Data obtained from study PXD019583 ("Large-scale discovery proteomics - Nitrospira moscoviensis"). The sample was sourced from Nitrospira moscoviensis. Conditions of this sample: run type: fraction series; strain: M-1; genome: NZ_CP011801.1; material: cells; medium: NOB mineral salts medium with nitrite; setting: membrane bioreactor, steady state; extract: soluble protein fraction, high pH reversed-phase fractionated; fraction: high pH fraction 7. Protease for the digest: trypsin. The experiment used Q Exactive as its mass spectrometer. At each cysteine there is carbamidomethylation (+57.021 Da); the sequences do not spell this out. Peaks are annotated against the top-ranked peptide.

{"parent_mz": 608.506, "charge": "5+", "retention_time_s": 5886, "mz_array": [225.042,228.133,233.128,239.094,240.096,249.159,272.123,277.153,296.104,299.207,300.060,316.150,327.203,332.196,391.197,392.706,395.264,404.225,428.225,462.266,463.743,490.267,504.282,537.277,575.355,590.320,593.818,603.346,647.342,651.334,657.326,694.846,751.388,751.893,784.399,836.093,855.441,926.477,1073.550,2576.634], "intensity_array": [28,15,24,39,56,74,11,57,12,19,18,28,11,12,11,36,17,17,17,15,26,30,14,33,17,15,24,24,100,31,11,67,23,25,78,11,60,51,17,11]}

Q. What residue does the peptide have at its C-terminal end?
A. That is arginine (R).

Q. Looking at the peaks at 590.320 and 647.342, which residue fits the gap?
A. The gap amounts to 57.022; the matching residue is glycine (G) at residue mass 57.021.

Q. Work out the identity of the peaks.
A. y7 = 647.342, y8 = 784.399, a2 = 249.159, y14++ = 694.846, y9 = 855.441, b2 = 277.153, y10 = 926.477, y8++ = 392.706, y11++ = 537.277, y13++ = 651.334, b5 = 490.267, LSD internal = 316.150, y10++ = 463.743, y15++ isotope = 751.893, y12++ = 593.818, b6 = 603.346, y15++ = 751.388, y9++ = 428.225, y11 = 1073.550, a6 = 575.355, y4 = 404.225, y6 = 590.320, GGL internal = 228.133, a5 = 462.266, LFA internal = 332.196, VGGL internal = 327.203

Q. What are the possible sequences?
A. IYVGGLPYSTTEQQLSDLFAAHGSVASAR (0.99)

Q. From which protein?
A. Putative RNA-binding protein RbpA (rbpA, A0A0K2GGK5), residues 5 to 33.

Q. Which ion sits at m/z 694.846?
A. m/z 694.846, ion y14++, the last 14 residues (SDLFAAHGSVASAR), charge 2+.

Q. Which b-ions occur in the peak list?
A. b2, b5 and b6.

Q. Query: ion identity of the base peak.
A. At m/z 647.342: y7, corresponding to the last 7 residues (GSVASAR), charge 1+.